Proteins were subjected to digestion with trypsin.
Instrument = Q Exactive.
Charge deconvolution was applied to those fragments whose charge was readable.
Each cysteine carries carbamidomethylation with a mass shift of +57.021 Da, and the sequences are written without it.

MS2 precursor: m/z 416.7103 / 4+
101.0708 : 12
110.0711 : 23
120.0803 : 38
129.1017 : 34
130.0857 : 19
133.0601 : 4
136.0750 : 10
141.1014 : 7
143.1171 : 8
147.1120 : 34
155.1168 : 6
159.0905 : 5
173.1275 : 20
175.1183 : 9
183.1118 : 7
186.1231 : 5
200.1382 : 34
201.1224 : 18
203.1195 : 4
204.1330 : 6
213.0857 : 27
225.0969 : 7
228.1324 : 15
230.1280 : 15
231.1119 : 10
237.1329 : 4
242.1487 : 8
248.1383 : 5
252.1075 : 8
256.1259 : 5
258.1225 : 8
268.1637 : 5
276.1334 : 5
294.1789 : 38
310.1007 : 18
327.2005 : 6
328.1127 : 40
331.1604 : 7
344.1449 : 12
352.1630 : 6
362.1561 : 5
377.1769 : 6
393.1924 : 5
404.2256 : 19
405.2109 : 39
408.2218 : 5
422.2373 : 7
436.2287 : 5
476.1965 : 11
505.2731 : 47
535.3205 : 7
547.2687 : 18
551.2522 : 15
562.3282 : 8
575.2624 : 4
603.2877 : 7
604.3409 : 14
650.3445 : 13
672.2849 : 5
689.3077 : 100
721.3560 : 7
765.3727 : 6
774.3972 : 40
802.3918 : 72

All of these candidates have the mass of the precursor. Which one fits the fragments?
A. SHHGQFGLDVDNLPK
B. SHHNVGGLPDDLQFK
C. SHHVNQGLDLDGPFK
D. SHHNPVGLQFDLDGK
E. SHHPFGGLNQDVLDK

Chosen: B (SHHNVGGLPDDLQFK). The b and y ions that match come to 3 for A, 13 for B, 7 for C, 6 for D and 3 for E.

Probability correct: 99%
Assignments:
mz,ion
101.0708,immonium Q
110.0711,immonium H
120.0803,immonium F
129.1017,y1-H2O
130.0857,y1-NH3
147.1120,y1
213.0857,int PD
225.0969,b2
228.1324,int GGL
242.1487,int LQ
248.1383,int QF-CO
252.1075,int HN
268.1637,y4++
276.1334,int QF
294.1789,y2
327.2005,int VGGL
328.1127,int PDD
344.1449,b3-H2O
362.1561,b3
404.2256,y3-H2O
405.2109,y3-NH3
422.2373,y3
476.1965,b4
535.3205,y4
547.2687,a5
575.2624,b5
650.3445,y5
672.2849,b7-NH3
689.3077,b7
765.3727,y6
774.3972,a8
802.3918,b8